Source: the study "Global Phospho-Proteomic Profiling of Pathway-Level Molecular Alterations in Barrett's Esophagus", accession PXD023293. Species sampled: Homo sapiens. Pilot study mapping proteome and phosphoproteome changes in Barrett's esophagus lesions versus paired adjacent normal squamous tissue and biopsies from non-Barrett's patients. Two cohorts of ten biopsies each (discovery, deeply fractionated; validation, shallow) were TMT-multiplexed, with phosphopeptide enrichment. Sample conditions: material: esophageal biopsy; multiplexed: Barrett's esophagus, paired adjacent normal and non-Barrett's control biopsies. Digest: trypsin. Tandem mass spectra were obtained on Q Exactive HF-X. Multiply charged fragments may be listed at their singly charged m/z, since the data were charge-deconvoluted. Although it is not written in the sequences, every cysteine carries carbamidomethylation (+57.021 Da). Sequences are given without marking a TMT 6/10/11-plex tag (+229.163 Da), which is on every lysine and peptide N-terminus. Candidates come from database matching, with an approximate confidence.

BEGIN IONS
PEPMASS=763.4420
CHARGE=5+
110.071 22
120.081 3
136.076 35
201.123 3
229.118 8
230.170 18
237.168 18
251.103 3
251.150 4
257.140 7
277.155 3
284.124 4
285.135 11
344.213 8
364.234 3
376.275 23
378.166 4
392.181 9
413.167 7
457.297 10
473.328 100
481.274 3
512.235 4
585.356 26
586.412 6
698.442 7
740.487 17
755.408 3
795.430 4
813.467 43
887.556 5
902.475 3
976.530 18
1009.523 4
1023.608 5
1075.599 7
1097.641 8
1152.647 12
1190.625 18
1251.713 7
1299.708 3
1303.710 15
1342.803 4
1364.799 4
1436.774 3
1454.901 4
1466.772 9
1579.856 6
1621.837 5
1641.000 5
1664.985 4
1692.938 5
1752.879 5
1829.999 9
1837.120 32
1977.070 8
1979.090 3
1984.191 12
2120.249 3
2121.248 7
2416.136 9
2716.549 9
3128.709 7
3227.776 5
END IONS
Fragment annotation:
y1	376.28
y2	473.33
y2(2+)	237.17
y3	586.41
y8	1097.64
y9	1454.90
y11	1641.00
y13	1837.12
y14	1984.19
y15	2121.25
b1	344.21
b2	457.30
b3	585.36
b4	698.44
b5	813.47
b6	976.53
b7	1075.60
b8	1190.63
b9	1303.71
b10	1466.77
b11	1579.86
b12	1692.94
b13	1830.00
b14	1977.07
b19	2716.55
b23	3128.71
b24	3227.78
LD-28 internal	201.12
LD internal	229.12
IH internal	251.15
HF-28 internal	257.14
LY internal	277.16
PGE internal	284.12
HF internal	285.14
LIH internal	364.23
DYV internal	378.17
LDY internal	392.18
PGEE internal	413.17
PGEEV internal	512.24
PVSVK internal	740.49
imm(H)	110.07
imm(F)	120.08
imm(Y)	136.08
whole tag	230.17
Proposed sequence: NLQLDYVDLYLIHFPVSVKPGEEVIPK (99%)
Modified residues: only the fixed ones | Formula: C172[13C]12H289N36[15N]3O47 | Precursor mass error: -0.0 ppm | Explained intensity: 86% | Order not shown by the fragments: P15-V16, S17-V18, P20-E23